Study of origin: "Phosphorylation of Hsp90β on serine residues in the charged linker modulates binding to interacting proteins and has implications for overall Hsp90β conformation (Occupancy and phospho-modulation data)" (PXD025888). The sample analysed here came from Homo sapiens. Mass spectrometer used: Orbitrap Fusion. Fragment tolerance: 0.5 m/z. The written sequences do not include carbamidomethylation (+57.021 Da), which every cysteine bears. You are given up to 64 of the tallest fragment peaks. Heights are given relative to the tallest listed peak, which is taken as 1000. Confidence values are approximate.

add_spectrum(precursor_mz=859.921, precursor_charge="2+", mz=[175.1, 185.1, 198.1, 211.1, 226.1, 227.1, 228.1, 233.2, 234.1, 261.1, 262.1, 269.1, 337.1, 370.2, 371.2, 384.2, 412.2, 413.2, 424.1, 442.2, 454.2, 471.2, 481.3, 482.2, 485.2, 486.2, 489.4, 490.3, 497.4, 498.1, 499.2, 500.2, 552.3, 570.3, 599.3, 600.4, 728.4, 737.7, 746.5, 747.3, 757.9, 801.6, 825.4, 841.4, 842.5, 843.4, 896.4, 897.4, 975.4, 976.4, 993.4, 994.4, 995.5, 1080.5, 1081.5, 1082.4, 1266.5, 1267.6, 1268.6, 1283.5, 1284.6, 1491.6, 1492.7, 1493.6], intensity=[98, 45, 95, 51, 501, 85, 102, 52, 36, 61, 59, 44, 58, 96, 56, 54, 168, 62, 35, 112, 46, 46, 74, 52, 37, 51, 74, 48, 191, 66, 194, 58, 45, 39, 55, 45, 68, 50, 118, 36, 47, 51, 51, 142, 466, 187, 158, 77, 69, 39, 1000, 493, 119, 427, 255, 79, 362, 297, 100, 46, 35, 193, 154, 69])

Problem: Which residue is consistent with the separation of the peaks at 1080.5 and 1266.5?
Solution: A gap of 186.0 fits tryptophan (W), residue mass 186.1.

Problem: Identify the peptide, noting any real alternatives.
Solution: VQPQWSPPAGTQPCR(+10.01)
Conf.: confident
Lower-ranked matches: n/a

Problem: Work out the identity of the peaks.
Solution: 185.1 -> y1 | 211.1 -> b2-NH3 | 228.1 -> b2 | 424.1 -> y3-H2O | 442.2 -> y3 | 497.4 -> y9++ | 570.3 -> y4 | 728.4 -> y6 | 746.5 -> y13++ | 896.4 -> y8 | 897.4 -> y8 isotope | 975.4 -> y9-H2O | 993.4 -> y9 | 994.4 -> y9 isotope | 1080.5 -> y10 | 1081.5 -> y10 isotope | 1266.5 -> y11 | 1267.6 -> y11 isotope | 1491.6 -> y13 | 1492.7 -> y13 isotope

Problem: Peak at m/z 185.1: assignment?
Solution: The signal at m/z 185.1 corresponds to y1, namely the last residue (R), charge 1+.

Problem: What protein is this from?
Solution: Cysteine--tRNA ligase, cytoplasmic (CARS1, P49589), residues 14 to 28.